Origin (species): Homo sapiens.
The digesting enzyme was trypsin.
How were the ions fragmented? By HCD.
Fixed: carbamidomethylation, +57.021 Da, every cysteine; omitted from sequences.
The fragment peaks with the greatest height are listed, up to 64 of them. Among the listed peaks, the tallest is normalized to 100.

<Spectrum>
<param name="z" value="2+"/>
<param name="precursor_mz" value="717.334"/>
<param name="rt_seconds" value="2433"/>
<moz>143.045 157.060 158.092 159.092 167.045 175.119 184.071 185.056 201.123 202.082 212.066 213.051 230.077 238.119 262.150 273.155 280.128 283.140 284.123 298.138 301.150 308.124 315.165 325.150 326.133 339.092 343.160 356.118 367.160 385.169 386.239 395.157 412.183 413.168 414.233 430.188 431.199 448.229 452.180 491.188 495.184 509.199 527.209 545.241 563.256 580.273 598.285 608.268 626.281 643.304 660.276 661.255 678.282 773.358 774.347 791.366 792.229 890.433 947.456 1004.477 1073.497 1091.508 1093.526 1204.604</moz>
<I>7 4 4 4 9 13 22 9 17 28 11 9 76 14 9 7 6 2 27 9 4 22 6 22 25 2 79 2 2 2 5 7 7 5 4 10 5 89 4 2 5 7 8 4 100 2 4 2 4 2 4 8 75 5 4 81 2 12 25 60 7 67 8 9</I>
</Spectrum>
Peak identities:
175.12,y1 +R
262.15,y2 +S
448.23,y3 +W
563.26,y4 +D
678.28,y5 +N[Deamidated]
791.37,y6 +L
890.43,y7 +V
947.46,y8 +G
1004.48,y9 +G
1091.51,y10 +S
230.08,b2 +ND
343.16,b3 +L
430.19,b4 +S
643.30,b7 +GGV
158.09,y1-NH3
431.20,y3-NH3
545.24,y4-H2O
660.28,y5-H2O
661.26,y5-NH3
773.36,y6-H2O
1073.50,y10-H2O
212.07,b2-H2O
213.05,b2-NH3
325.15,b3-H2O
326.13,b3-NH3
412.18,b4-H2O
413.17,b4-NH3
527.21,b6-NH3
626.28,b7-NH3
202.08,a2
315.17,a3
201.12,internal-LS
301.15,internal-SGGV
159.09,Imm-W
Proposed sequence: NDLSGGVLN[Deamidated]DWSR - 99%
Molecular formula: C60H92N18O23 | Calculated monoisotopic mass: 1432.6583 Da | Matched intensity: 80% | Protein: Ectodysplasin-A (EDA, Q92838) | Residues: 264-276 | Precursor neutral mass: 1432.653 Da